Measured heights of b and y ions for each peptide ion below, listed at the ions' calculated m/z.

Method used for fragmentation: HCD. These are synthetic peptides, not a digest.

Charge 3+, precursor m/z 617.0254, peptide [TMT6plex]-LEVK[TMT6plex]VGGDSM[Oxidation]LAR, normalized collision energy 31
175.119	31	y1
246.156	3	y2
343.254	10	b1
359.240	2	y3
464.815	19	b4(2+)
472.297	14	b2
514.349	21	b5(2+)
542.860	6	b6(2+)
571.365	9	b3
593.308	27	y5
628.884	100	b8(2+)
639.856	4	y10(2+)
672.400	14	b9(2+)
689.390	13	y11(2+)
745.918	26	b10(2+)
753.911	9	y12(2+)
765.356	2	y7
802.460	15	b11(2+)
822.377	8	y8
837.979	23	b12(2+)
921.446	4	y9

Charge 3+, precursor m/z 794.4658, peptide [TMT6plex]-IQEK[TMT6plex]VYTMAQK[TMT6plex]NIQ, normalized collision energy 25
147.076	60	y1
343.254	60	b1
479.310	20	b4(2+)
528.845	60	b5(2+)
581.826	20	y8(2+)
600.355	10	b3
610.376	70	b6(2+)
660.900	70	b7(2+)
726.420	70	b8(2+)
731.461	30	y4
761.939	100	b9(2+)
825.968	50	b10(2+)
859.520	20	y5
891.521	30	y11(2+)
930.557	30	y6
1004.597	30	b11(2+)
1020.072	60	y13(2+)
1061.598	30	y7
1118.161	20	b13(2+)
1162.645	20	y8
1325.708	20	y9

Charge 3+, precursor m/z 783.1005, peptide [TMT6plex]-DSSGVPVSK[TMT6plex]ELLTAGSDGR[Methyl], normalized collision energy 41
189.135	20	y1
246.156	100	y2
345.197	20	b1
361.183	7	y3
432.229	8	b2
448.215	2	y4
505.237	5	y5
519.261	10	b3
576.283	51	b4
658.385	8	b9(2+)
675.351	42	b5
677.321	11	y7
695.399	3	y11(2+)
722.906	23	b10(2+)
738.915	3	y12(2+)
772.404	3	b6
779.448	12	b11(2+)
790.405	7	y8
835.990	5	b12(2+)
836.975	12	y14(2+)
871.472	6	b7
886.514	3	b13(2+)
903.489	8	y9
958.504	3	b8
1002.052	3	y18(2+)
1032.532	5	y10
1476.822	2	y12
1672.943	4	y14

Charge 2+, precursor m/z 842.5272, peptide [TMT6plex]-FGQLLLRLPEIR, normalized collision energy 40
175.119	68	y1
288.203	100	y2
377.239	16	b1
434.260	12	b2
514.298	16	y4
529.340	12	b7(2+)
562.319	31	b3
585.882	2	b8(2+)
625.901	2	y10(2+)
627.382	12	y5
634.408	3	b9(2+)
675.403	31	b4
698.929	12	b10(2+)
755.471	6	b11(2+)
783.484	3	y6
788.487	32	b5
901.571	19	b6
1057.672	11	b7
1307.816	3	y11
1396.851	30	b10

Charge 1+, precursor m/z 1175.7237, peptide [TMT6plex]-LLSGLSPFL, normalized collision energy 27
343.254	13	b1
376.223	10	y3
456.338	20	b2
463.255	4	y4
543.370	17	b3
600.392	12	b4
713.476	54	b5
800.508	100	b6
1044.629	14	b8

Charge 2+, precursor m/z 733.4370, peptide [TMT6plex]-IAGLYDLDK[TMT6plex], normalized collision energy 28
343.254	62	b1
376.276	100	y1
414.291	31	b2
471.313	13	b3
584.397	21	b4
604.387	45	y3
719.414	13	y4
747.460	14	b5
862.487	63	b6
882.477	27	y5
1052.583	20	y7
1090.598	61	b8
1123.620	51	y8

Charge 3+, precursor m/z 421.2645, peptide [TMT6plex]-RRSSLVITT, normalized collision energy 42
120.066	100	y1
221.113	22	y2
271.690	11	b2(2+)
315.206	2	b3(2+)
358.722	69	b4(2+)
386.271	29	b1
464.798	76	b6(2+)
521.340	4	b7(2+)
542.372	3	b2
629.404	5	b3
716.436	11	b4
829.521	37	b5
928.589	16	b6

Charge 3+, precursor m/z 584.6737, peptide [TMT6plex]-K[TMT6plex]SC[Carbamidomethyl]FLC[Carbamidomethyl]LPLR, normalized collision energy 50
175.119	100	y1
288.203	6	y2
294.218	5	b1(2+)
337.734	9	b2(2+)
385.256	28	y3
417.749	71	b3(2+)
491.283	54	b4(2+)
498.340	13	y4
547.825	20	b5(2+)
587.428	8	b1
627.841	7	b6(2+)
658.370	13	y5
674.460	2	b2
771.455	8	y6
834.491	5	b3
918.523	5	y7
981.559	8	b4
1078.554	4	y8
1094.643	3	b5
1165.586	7	y9

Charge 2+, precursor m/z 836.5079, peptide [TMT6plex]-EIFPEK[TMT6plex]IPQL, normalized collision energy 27
260.160	1	y2
357.213	26	y3
359.213	11	b1
470.297	2	y4
472.297	16	b2
527.329	1	y7(2+)
600.863	2	y8(2+)
601.863	12	b6(2+)
619.365	26	b3
658.405	100	b7(2+)
706.931	4	b8(2+)
770.961	32	b9(2+)
845.461	5	b5
956.598	2	y6
1053.651	25	y7
1200.719	11	y8
1202.719	2	b6
1313.803	6	y9
1315.803	17	b7

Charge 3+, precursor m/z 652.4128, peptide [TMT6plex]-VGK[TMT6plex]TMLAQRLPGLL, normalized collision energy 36
132.102	21	y1
245.186	29	y2
302.207	11	y3
329.239	56	b1
372.263	33	b3(2+)
386.260	12	b2
399.260	87	y4
422.786	51	b4(2+)
488.307	93	b5(2+)
512.344	16	y5
544.849	100	b6(2+)
580.367	73	b7(2+)
644.397	48	b8(2+)
668.445	9	y6
722.447	21	b9(2+)
778.989	11	b10(2+)
785.489	5	y12(2+)
796.504	12	y7
814.000	55	y13(2+)
856.026	13	b12(2+)
867.541	29	y8
912.568	5	b13(2+)
980.625	20	y9
1111.666	11	y10
1212.713	13	y11
1287.786	3	b8

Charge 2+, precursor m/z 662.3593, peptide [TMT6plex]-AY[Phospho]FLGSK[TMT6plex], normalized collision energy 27
301.207	71	b1
376.276	73	y1
463.308	48	y2
520.329	100	y3
544.237	50	b2
633.413	55	y4
691.305	46	b3
780.482	42	y5
804.389	67	b4
861.411	30	b5
1023.511	66	y6